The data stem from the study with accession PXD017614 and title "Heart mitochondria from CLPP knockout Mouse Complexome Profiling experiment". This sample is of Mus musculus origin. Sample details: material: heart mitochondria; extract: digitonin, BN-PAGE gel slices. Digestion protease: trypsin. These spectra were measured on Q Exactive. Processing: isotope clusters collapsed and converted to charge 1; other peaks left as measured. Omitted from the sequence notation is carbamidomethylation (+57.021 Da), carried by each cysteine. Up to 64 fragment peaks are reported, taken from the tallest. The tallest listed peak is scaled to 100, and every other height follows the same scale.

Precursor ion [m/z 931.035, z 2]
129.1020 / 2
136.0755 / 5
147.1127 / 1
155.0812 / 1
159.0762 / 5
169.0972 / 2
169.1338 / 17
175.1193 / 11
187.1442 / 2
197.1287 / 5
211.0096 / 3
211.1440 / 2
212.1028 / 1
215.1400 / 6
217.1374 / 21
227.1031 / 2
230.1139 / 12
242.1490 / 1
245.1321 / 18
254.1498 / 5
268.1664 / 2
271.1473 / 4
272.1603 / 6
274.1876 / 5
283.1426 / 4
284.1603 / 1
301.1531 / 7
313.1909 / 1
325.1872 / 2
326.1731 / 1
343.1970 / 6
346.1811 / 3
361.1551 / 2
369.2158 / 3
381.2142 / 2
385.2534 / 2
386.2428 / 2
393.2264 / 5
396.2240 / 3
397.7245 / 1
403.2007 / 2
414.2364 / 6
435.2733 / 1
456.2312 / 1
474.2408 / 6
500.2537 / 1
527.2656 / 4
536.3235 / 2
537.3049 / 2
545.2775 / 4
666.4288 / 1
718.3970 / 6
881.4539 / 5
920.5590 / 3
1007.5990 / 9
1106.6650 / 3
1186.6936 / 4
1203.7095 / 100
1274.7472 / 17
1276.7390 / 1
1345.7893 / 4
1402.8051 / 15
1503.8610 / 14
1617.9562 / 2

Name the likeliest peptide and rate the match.
LMITGAAPVSATVLTFLR, secure, 99%

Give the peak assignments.
1203.7095 y11, 217.1374 a2, 245.1321 b2, 1274.7472 y12, 169.1338 int(PV-CO), 1402.8051 y14, 1503.8610 y15, 230.1139 int(TGA), 175.1193 y1, 1007.5990 y9, 301.1531 int(TGAA), 343.1970 int(ITGA), 272.1603 int(ITG), 215.1400 int(IT), 197.1287 int(PV), 159.0762 int(TG), 254.1498 int(ITG-H2O), 1345.7893 y13, 1186.6936 y11-NH3, 1106.6650 y10, 346.1811 int(MIT), 920.5590 y8, 268.1664 int(APV), 403.2007 int(MITG), 169.0972 int(AP), 187.1442 int(IT-CO), 536.3235 y4, 212.1028 int(TGA-H2O), 284.1603 int(PVS), 435.2733 y3

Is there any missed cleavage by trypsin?
Missed sites: 0.